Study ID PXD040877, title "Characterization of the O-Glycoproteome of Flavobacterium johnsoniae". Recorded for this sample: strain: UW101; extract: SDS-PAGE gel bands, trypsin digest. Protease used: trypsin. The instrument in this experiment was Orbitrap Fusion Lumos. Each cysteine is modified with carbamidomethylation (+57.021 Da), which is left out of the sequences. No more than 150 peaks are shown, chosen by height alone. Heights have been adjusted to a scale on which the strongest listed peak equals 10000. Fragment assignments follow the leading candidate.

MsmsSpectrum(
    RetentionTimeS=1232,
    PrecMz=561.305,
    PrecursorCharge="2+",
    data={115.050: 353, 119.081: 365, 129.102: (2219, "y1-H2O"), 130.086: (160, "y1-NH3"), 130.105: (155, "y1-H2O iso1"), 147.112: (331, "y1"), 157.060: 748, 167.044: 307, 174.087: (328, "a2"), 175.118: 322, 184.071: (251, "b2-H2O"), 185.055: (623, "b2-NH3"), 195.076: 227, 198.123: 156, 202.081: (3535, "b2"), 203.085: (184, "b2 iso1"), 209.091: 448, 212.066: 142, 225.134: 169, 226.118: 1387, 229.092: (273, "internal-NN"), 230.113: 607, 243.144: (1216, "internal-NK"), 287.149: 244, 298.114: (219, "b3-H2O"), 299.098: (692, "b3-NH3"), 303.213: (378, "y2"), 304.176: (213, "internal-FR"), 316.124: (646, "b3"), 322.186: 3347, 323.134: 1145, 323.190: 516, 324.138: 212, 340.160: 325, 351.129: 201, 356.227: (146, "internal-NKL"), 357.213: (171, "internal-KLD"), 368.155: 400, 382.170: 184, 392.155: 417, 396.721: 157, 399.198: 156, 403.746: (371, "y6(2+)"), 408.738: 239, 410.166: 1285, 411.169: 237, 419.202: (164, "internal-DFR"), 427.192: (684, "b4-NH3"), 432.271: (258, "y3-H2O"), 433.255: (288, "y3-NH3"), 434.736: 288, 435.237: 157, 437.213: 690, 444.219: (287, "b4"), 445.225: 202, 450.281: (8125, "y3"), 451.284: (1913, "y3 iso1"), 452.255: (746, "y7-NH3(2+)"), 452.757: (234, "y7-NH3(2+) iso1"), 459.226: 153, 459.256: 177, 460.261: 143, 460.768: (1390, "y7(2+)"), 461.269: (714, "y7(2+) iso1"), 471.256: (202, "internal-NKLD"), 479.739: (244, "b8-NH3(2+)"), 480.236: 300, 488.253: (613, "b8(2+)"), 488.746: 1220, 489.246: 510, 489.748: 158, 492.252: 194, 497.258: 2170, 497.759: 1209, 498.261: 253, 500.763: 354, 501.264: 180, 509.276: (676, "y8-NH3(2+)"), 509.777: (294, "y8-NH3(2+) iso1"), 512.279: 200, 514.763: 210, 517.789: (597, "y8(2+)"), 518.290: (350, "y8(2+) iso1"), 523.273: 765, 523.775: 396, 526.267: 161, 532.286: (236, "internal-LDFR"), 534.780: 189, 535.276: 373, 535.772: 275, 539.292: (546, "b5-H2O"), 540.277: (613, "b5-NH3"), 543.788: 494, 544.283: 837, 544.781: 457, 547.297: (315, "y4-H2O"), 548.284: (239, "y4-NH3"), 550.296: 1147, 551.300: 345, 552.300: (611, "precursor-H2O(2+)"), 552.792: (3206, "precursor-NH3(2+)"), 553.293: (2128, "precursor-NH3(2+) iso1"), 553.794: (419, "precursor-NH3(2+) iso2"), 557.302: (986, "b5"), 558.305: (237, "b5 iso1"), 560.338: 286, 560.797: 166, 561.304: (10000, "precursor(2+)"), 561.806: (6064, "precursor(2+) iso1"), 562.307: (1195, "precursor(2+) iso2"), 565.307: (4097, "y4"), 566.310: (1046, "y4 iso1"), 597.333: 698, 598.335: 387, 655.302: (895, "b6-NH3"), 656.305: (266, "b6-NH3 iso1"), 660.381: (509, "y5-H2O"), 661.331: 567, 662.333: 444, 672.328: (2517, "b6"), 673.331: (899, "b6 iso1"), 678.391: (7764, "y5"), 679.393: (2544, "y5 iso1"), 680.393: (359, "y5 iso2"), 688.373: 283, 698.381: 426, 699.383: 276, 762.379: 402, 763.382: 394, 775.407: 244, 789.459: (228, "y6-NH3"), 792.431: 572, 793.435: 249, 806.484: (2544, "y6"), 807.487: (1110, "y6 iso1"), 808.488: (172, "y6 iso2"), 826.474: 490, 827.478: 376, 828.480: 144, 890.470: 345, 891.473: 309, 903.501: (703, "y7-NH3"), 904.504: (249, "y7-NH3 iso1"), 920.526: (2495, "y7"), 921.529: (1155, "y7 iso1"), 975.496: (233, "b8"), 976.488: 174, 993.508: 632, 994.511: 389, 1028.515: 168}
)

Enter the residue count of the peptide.
Peptide length = 9 residues.

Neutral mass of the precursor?
Computed: 1120.595 Da. Method: (m/z − 1.00728) × 2.

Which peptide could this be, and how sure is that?
  SNNKLDFRK [very strong, 99%]

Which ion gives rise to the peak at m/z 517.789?
It is y8(2+) at m/z 517.789: the last 8 residues (NNKLDFRK), charge 2+.

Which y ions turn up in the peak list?
y1, y2, y3, y4, y5, y6, y7 and y8.